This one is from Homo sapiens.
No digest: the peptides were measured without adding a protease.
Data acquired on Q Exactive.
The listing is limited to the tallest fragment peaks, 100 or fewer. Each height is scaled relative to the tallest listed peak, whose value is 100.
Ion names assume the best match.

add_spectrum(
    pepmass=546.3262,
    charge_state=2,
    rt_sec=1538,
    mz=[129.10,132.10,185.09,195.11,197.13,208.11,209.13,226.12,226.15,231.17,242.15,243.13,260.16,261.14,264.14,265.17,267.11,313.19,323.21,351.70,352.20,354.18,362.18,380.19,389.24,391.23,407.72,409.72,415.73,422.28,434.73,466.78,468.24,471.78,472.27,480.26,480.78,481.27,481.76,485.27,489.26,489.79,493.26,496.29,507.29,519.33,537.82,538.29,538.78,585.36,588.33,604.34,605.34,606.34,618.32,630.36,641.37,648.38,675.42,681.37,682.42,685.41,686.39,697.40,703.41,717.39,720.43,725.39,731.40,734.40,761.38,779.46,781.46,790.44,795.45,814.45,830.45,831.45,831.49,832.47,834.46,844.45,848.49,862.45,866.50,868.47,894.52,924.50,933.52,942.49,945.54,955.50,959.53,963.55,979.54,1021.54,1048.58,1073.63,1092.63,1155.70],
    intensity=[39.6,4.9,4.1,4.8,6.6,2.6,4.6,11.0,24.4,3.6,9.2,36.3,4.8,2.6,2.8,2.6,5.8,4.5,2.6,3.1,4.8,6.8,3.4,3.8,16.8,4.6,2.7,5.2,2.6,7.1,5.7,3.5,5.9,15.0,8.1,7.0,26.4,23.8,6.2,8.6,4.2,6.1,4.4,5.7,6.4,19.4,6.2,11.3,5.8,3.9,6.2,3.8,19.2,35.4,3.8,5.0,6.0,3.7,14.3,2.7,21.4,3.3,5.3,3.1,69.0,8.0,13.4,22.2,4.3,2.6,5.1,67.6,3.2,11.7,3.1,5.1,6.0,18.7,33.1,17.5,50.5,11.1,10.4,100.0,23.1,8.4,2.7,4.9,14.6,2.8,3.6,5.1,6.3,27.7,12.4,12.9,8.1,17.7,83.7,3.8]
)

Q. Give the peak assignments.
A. 132.10 -> y1 +L | 261.14 -> y2 +E | 389.24 -> y3 +K | 585.36 -> y5 +PV | 682.42 -> y6 +P | 779.46 -> y7 +P | 866.50 -> y8 +S | 963.55 -> y9 +P | 226.15 -> b2 +KP | 313.19 -> b3 +S | 507.29 -> b5 +PP | 604.34 -> b6 +P | 703.41 -> b7 +V | 480.78 -> b9^2+ +KE | 243.13 -> y2-H2O | 848.49 -> y8-H2O | 945.54 -> y9-H2O | 209.13 -> b2-NH3 | 686.39 -> b7-NH3 | 471.78 -> b9-H2O^2+ | 472.27 -> b9-NH3^2+ | 675.42 -> a7 | 537.82 -> parent-NH3^2+ | 391.23 -> PPPV internal | 422.28 -> PPVK internal | 519.33 -> PPPVK internal

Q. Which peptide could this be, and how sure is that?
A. KPSPPPVKEL
Chance of being right: 0.99

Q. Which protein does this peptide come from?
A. Exocyst complex component 8 (EXOC8, Q8IYI6), residues 370 to 379.

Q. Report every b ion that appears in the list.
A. b2, b3, b5, b6, b7 and b9.